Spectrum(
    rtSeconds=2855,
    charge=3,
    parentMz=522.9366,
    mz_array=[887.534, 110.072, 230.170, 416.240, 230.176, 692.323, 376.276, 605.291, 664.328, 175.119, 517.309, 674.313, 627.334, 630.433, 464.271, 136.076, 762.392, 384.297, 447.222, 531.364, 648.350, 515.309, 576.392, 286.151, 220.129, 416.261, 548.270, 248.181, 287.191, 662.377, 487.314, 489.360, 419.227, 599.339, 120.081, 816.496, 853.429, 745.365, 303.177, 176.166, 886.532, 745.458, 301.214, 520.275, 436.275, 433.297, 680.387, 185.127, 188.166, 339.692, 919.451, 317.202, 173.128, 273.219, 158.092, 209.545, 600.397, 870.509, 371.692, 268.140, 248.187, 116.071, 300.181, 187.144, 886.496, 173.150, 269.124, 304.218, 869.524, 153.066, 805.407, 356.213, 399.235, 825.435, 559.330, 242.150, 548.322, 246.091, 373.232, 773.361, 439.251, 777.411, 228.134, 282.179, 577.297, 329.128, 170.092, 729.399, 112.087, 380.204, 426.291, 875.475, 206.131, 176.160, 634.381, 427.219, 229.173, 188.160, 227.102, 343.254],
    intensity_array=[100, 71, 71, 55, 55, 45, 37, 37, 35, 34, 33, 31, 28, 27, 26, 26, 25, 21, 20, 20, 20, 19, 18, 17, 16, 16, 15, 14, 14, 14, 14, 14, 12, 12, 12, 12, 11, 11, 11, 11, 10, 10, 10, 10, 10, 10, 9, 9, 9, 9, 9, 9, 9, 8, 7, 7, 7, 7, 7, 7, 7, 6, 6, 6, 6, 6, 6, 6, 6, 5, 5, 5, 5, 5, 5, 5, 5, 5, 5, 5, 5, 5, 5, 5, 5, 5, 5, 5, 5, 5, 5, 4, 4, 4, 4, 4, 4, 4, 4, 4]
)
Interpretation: [TMT6plex]-GC[Carbamidomethyl]TGSLNMTLQR (0.99)
Bond coverage: 11 of 11
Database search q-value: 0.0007
Source protein: PDZ and LIM domain protein 5 (PDLIM5, Q96HC4)
Organism: Homo sapiens
Measured neutral mass: 1565.788 Da
Annotation: 175.119 = y1+ | 303.177 = y2+ | 416.261 = y3+ | 517.309 = y4+ | 648.350 = y5+ | 762.392 = y6+ | 875.475 = y7+ | 287.191 = b1+ | 447.222 = b2+ | 548.270 = b3+ | 605.291 = b4+ | 692.323 = b5+ | 805.407 = b6+ | 919.451 = b7+ | 158.092 = y1-NH3+ | 286.151 = y2-NH3+ | 399.235 = y3-NH3+ | 745.365 = y6-NH3+ | 674.313 = b5-H2O+ | 419.227 = a2+ | 520.275 = a3+ | 577.297 = a4+ | 664.328 = a5+ | 777.411 = a6+ | 112.087 = Imm-R-NH3 | 230.170 = tag ion

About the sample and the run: The sample was taken from Homo sapiens. Conditions of this sample: run type: fraction series; material: cells; fraction: 5. Proteins were proteolysed with trypsin. Data were collected with HCD fragmentation on Q Exactive HF.